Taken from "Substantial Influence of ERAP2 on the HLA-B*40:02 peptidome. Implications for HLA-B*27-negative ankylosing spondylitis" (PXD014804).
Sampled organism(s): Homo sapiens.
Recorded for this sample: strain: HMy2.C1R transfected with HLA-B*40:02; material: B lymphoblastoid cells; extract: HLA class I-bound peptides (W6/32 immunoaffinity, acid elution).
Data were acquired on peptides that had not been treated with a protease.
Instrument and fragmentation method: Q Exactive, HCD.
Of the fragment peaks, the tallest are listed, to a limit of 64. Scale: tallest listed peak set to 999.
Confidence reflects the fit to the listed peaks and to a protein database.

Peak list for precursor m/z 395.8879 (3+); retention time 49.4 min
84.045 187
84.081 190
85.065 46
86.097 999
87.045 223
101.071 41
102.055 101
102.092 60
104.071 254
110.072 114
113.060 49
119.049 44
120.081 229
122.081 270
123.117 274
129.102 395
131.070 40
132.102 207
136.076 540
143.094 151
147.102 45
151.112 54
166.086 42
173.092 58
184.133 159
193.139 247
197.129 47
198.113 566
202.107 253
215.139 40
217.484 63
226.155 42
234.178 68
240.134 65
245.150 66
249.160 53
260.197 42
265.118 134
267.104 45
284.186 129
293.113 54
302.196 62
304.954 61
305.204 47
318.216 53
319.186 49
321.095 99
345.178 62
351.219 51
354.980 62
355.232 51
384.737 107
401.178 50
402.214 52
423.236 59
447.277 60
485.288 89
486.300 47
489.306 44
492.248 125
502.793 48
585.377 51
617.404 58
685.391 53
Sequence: YEYLKTQKL
Posterior probability: 0.99
Modified residues: none
Chemical formula: C56H88N12O16
Precursor mass error: -1.9 ppm
Explained intensity: 33%
Bond coverage: 5 of 8
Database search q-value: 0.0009
Protein's organism: Homo sapiens
Measured neutral mass: 1184.642 Da
Identified fragments: 84.045 immonium E-H2O | 84.081 immonium K-NH3 | 86.097 immonium L/I | 101.071 immonium Q | 102.055 immonium E | 132.102 y1 | 136.076 immonium Y | 260.197 y2 | 265.118 a2 | 293.113 b2 | 447.277 y7 2+ | 489.306 y4 | 502.793 y8-H2O 2+ | 617.404 y5